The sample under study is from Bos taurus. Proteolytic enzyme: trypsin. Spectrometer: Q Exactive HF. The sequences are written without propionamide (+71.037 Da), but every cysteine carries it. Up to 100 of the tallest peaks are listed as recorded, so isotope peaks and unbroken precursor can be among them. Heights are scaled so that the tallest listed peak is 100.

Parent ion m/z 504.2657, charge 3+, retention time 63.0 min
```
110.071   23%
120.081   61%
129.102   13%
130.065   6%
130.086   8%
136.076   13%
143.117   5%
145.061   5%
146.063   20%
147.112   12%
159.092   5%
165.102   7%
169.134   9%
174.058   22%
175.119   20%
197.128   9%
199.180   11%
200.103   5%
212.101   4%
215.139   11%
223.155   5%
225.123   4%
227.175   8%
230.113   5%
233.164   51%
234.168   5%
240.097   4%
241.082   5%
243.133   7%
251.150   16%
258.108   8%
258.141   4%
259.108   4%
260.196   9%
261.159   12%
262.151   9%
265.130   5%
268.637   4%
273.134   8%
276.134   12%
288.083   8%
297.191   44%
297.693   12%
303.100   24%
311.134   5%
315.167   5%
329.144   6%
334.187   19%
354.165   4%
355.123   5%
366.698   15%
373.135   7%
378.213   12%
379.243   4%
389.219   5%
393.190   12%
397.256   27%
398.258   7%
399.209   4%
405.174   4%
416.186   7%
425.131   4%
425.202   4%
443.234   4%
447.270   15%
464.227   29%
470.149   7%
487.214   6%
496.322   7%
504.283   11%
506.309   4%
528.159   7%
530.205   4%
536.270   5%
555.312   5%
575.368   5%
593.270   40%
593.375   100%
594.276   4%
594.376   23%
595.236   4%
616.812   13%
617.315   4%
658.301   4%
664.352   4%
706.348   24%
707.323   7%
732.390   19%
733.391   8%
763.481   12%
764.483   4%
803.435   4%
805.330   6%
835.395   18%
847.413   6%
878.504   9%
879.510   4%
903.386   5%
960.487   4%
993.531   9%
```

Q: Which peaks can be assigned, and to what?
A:
y1 147.112
y2 260.196
y3 397.256
y4 496.322
y5 593.375
y5 2+ 297.191
y7 763.481
y8 878.504
y9 993.531
b2 261.159
b3 389.219
b7 805.330
y1-H2O 129.102
y1-NH3 130.086
y3-H2O 379.243
y11-H2O 2+ 616.812
a2 233.164
internal DN[Deamidated]G 288.083
internal PVH 334.187
internal QED-H2O 355.123
internal QED 373.135
internal FQE 405.174
internal IPVH 447.270
imm H 110.071
imm F 120.081
a2 M+1 234.168
y5 2+ M+1 297.693
y3 M+1 398.258
y5 M+1 594.376
y11-H2O 2+ M+1 617.315
y7 M+1 764.483
y8 M+1 879.510

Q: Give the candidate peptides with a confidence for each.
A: LFQEDN[Deamidated]GIPVHLK (prob. 90%); else LFQEDN[Deamidated]GLPVHLK (prob. 5%)